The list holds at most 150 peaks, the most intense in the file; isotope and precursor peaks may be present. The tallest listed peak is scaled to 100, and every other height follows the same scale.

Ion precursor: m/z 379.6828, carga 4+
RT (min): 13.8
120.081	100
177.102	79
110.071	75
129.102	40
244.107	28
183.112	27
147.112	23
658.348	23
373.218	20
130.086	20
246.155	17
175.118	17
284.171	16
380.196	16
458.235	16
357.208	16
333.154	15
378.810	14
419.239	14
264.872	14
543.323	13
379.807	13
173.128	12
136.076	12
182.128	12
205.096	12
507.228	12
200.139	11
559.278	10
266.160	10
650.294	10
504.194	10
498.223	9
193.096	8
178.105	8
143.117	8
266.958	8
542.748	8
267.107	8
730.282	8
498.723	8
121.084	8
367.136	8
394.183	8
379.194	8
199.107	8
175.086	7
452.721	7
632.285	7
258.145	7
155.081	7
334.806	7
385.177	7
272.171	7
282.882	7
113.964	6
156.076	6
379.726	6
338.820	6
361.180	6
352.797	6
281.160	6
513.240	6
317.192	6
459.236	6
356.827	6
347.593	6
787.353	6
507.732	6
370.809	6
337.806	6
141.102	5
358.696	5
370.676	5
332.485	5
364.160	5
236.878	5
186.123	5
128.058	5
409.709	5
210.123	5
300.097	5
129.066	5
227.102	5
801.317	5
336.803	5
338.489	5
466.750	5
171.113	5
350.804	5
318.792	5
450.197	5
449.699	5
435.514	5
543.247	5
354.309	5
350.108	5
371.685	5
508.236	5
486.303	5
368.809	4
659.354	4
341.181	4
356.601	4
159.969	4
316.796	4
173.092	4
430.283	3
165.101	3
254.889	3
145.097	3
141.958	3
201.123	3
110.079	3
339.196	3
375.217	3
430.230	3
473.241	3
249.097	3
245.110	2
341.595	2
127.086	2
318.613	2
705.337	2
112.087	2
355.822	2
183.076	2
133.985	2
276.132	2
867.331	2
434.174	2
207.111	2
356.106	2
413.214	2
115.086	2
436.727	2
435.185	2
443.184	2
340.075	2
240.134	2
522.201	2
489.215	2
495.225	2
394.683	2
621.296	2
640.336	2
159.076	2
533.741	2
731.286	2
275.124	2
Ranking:
* GFQVAPEHHNDHK (99%)
Mods: none
Intensity explained: 43%
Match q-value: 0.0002
From protein: Cytoplasmic aconitate hydratase (ACO1, P21399)
Protein's organism: Homo sapiens
Measured neutral mass: 1514.702 Da
Residues whose order the peaks leave open: G1-F2, P6-E7, N10-D11
Peaks accounted for: 110.071 immonium H; 120.081 immonium F; 121.084 immonium F M+1; 129.102 y1-H2O+; 130.086 y1-NH3+; 147.112 y1+; 177.102 a2+; 178.105 a2+ M+1; 205.096 b2+; 266.160 y2-H2O+; 284.171 y2+; 333.154 b3+; 338.489 y8+++; 364.160 int PEH; 367.136 int HND; 385.177 y6-H2O++; 394.183 y6++; 394.683 y6++ M+1; 449.699 y7-H2O++; 450.197 y7-H2O++ M+1; 495.225 y4-H2O+; 498.223 y8-H2O++; 498.723 y8-H2O++ M+1; 504.194 int HHND; 507.228 y8++; 507.732 y8++ M+1; 508.236 y8++ M+2; 513.240 y4+; 533.741 y9-H2O++; 542.748 y9++; 543.247 y9++ M+1; 632.285 y5-H2O+; 650.294 y5+; 730.282 int PEHHND; 731.286 int PEHHND M+1; 787.353 y6+

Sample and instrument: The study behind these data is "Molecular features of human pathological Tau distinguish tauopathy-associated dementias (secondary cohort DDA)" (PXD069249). Organism of origin: Homo sapiens. Recorded for this sample: material: brain tissue, Brodmann area 39; extract: sarkosyl-insoluble fraction; clinical group: corticobasal degeneration. enzyme=trypsin. Measured on Q Exactive HF (HCD).